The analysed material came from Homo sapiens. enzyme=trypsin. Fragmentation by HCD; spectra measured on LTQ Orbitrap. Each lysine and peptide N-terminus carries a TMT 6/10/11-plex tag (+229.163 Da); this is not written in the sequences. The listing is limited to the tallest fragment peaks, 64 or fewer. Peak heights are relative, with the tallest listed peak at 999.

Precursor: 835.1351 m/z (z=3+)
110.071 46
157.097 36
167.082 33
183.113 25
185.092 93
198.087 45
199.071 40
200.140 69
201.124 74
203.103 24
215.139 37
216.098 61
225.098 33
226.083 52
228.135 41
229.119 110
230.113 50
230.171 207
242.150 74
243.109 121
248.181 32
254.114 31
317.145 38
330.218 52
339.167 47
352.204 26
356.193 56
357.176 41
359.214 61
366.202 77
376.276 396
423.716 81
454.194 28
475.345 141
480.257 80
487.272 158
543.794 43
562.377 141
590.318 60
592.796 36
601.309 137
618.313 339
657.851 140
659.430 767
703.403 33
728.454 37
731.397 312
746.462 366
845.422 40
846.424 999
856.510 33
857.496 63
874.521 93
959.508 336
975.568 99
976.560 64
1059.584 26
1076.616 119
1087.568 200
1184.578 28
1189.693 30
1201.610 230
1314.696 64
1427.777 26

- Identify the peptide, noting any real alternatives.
  EQMIDLQNLLTTQSPSVK [99%]

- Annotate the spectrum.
  157.10 → int(SP-CO)
167.08 → int(SP-H2O)
185.09 → int(SP)
198.09 → int(QS-H2O)
200.14 → int(NL-CO)
201.12 → int(ID-CO)
203.10 → int(TT)
215.14 → int(LT)
216.10 → int(QS)
228.14 → int(NL)
229.12 → int(ID)
230.11 → int(TQ)
230.17 → tag ion
242.15 → int(LQ)
243.11 → int(QN)
317.15 → int(TQS)
330.22 → y4^2
356.19 → int(LQN)
357.18 → int(DLQ)
359.21 → b1
376.28 → y1
475.35 → y2
487.27 → b2
562.38 → y3
590.32 → a3
618.31 → b3
659.43 → y4
703.40 → a4
728.45 → y5-H2O
731.40 → b4
746.46 → y5
846.42 → b5
856.51 → y6-H2O
857.50 → y6-NH3
874.52 → y6
959.51 → b6
975.57 → y7
1059.58 → y8-NH3
1076.62 → y8
1087.57 → b7
1184.58 → b8-NH3
1189.69 → y9
1201.61 → b8
1314.70 → b9
1427.78 → b10

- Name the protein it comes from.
  U3 small nucleolar RNA-associated protein 14 homolog A (UTP14A, Q9BVJ6), residues 556 to 573.

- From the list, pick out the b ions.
  b1, b2, b3, b4, b5, b6, b7, b8, b9 and b10.

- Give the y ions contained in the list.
  y1, y2, y3, y4, y5, y6, y7, y8 and y9.

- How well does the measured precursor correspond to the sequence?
  By calculation the m/z is 835.1329, which means an error of +2.6 ppm.